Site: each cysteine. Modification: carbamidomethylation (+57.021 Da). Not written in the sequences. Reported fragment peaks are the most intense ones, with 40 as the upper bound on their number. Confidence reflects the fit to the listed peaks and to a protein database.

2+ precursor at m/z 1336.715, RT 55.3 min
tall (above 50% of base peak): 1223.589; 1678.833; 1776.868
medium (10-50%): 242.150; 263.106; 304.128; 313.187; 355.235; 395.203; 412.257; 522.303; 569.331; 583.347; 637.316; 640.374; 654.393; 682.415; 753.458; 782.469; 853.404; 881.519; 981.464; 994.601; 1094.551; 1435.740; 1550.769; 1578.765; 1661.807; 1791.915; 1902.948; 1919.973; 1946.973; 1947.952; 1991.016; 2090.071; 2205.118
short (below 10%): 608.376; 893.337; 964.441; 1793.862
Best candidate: VAALLDVAQLQDVIEIQSEDTFVR
Posterior probability: 99%
PTMs: none; Share of listed intensity explained: 68%; Bond coverage: 15 of 23; Observed mass: 2671.415 Da; Order taken from the database: V1-A3, V13-I14, S18-D20, T21-R24
Matched peaks:
ion	m/z
b3	242.150
internal-AQL	313.187
b4	355.235
internal-VAQL	412.257
y4	522.303
b6	583.347
b7	682.415
b8	753.458
y7	853.404
b9	881.519
y8-NH3	964.441
y8	981.464
b10	994.601
y9	1094.551
y10	1223.589
y12	1435.740
y13	1550.769
y14-NH3	1661.807
y14	1678.833
y15	1791.915
y16-NH3	1902.948
y16	1919.973
y17	1991.016
y18	2090.071
y19	2205.118

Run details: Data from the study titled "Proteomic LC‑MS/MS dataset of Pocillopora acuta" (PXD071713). Species sampled: Pocillopora acuta. The sample: material: whole larvae (pool of 10); time: stage 4 settler. The protease here was trypsin. Which instrument and fragmentation? Q Exactive HF and HCD.